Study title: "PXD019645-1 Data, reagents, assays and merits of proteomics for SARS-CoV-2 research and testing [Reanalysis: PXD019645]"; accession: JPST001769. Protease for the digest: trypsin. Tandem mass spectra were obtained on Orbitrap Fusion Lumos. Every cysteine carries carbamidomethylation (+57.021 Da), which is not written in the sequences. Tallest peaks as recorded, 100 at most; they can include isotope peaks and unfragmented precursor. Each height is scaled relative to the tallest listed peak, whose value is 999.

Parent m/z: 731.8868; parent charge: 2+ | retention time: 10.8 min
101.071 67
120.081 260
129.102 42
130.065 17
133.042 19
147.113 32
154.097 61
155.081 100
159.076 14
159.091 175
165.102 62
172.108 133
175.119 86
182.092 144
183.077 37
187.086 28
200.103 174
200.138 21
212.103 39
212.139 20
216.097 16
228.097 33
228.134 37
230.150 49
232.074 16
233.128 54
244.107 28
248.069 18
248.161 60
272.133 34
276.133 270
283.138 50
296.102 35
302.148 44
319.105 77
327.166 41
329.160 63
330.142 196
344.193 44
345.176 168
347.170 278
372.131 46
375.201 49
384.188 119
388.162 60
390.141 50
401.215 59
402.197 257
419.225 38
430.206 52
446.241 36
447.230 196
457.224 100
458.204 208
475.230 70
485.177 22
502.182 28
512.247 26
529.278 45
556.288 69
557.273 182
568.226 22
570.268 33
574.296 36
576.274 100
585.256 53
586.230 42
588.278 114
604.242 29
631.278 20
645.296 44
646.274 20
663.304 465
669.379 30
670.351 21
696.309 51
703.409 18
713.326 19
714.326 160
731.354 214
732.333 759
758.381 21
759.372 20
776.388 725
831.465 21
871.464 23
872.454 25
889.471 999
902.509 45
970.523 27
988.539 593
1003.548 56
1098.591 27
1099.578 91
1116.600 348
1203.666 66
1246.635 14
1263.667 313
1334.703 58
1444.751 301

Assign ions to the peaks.
101.071 a1, 120.081 imm(F), 159.076 int SA, 172.108 a2, 175.119 y1, 182.092 b2-H2O, 183.077 b2-NH3, 200.103 b2, 200.138 int QV-CO, 228.134 int QV, 272.133 y2-NH3, 276.133 int FQ, 329.160 b3-H2O, 330.142 b3-NH3, 347.170 b3, 375.201 int FQV, 430.206 y4-NH3, 446.241 int AFQV, 447.230 y4, 458.204 b4-NH3, 475.230 b4, 556.288 b5-H2O, 557.273 b5-NH3, 574.296 b5, 576.274 y5, 645.296 y6-H2O, 646.274 y6-NH3, 663.304 y6, 670.351 b6-NH3, 758.381 y7-H2O, 776.388 y7, 871.464 y8-H2O, 872.454 y8-NH3, 889.471 y8, 970.523 y9-H2O, 988.539 y9, 1098.591 y10-H2O, 1099.578 y10-NH3, 1116.600 y10, 1246.635 y11-NH3, 1263.667 y11, 1334.703 y12

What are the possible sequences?
QAFQVILSESANR - 0.99